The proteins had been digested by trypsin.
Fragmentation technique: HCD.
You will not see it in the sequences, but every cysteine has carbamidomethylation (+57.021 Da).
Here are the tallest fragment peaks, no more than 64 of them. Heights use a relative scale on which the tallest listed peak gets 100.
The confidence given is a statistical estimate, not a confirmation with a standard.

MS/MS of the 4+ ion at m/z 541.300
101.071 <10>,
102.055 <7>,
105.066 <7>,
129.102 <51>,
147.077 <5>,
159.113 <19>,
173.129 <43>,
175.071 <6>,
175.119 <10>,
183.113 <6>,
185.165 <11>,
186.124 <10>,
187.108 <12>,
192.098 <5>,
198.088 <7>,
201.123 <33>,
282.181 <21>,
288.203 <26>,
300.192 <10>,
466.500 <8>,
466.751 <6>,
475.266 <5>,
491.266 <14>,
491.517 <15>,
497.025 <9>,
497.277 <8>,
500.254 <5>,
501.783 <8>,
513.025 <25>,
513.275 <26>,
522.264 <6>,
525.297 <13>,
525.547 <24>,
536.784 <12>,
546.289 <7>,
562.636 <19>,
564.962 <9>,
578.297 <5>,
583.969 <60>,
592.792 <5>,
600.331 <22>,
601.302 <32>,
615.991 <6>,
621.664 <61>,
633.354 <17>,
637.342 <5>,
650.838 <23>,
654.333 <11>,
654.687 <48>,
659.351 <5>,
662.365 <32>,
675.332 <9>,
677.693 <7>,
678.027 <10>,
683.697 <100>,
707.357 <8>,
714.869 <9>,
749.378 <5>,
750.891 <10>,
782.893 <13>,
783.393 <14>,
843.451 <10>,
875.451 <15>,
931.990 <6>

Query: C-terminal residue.
Arginine [R].

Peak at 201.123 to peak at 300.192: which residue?
A residue mass of 99.068, that of valine (V), matches the observed gap of 99.069.

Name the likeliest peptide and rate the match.
ISVLGKGSM(+15.99)RDKAKEEELR (0.90)

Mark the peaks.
{"y1": 175.119, "y2": 288.203, "y4": 546.289, "y5": 675.332, "y8^2": 501.783, "y10^2": 637.342, "y13^2": 782.893, "y13^3": 522.264, "y14^3": 564.962, "y15^2": 875.451, "y15^3": 583.969, "y16^2": 931.990, "y16^3": 621.664, "y16^4": 466.500, "y17^3": 654.687, "y17^4": 491.266, "y18^3": 683.697, "y18^4": 513.025, "b2": 201.123, "b3": 300.192, "y13-CH4SO^2": 750.891, "y15-CH4SO^2": 843.451, "b2-H2O": 183.113, "b3-H2O": 282.181, "a2": 173.129, "precursor-CH4SO^4": 525.297, "int SV-CO": 159.113, "int GK": 186.124, "int SV": 187.108, "imm E": 102.055, "y16^4+i": 466.751, "y17^4+i": 491.517, "y18^4+i": 513.275, "precursor-CH4SO^4+i": 525.547, "y13^2+i": 783.393}